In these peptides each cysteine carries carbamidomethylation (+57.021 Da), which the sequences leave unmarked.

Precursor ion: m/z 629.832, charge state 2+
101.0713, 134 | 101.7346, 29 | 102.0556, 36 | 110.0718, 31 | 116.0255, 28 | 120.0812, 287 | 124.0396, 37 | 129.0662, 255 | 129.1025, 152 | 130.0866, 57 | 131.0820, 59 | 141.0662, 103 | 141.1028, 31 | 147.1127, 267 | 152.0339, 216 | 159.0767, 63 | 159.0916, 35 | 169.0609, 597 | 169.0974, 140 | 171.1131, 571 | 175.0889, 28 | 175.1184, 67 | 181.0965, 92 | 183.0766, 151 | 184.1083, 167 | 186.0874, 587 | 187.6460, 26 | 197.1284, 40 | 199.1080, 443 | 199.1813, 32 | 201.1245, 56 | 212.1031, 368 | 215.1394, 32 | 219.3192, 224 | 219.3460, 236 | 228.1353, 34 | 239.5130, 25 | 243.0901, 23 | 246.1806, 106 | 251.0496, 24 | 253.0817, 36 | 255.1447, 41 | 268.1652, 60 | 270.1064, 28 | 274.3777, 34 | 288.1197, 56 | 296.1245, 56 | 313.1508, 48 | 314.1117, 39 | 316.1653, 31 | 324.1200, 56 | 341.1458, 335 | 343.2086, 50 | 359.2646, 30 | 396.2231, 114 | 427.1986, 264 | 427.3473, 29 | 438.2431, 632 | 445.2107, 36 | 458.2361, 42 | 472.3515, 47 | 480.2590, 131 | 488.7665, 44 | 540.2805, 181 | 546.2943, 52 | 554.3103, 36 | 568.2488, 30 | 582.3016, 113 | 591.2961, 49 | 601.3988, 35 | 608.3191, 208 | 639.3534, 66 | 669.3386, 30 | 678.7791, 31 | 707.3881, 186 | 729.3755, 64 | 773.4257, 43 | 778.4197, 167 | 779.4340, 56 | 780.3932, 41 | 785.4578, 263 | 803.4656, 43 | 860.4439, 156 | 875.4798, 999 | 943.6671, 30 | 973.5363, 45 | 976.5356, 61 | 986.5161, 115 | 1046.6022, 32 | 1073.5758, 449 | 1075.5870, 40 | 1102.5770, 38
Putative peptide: GQPTPAVQWFK (prob. 0.99)
Modified residues: none
Monoisotopic mass: 1257.6506 Da
Bonds covered: 8 of 10
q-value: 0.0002
Organism: Drosophila melanogaster
Observed mass: 1257.649 Da
Matched peaks:
* 147.11 = y1
* 480.26 = y3
* 608.32 = y4
* 707.39 = y5
* 778.42 = y6
* 875.48 = y7
* 438.24 = y7²⁺
* 488.77 = y8²⁺
* 1073.58 = y9
* 186.09 = b2
* 129.10 = y1-H2O
* 130.09 = y1-NH3
* 591.30 = y4-NH3
* 169.06 = b2-NH3
* 255.14 = a3
* 141.10 = internal PA-CO
* 169.10 = internal PA
* 171.11 = internal AV
* 181.10 = internal PT-H2O
* 199.11 = internal PT
* 228.14 = internal VQ
* 268.17 = internal PAV
* 396.22 = internal PAVQ
* 582.30 = internal PAVQW
* 729.38 = internal PAVQWF
* 101.07 = imm(Q)
* 120.08 = imm(F)
* 159.09 = imm(W)

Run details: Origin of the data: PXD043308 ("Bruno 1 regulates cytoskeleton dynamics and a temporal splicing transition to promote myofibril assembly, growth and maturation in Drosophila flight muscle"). Organism of origin: Drosophila melanogaster. The sample: material: flight muscle. The sample was digested using trypsin. Spectra from Q Exactive HF, fragmentation method HCD.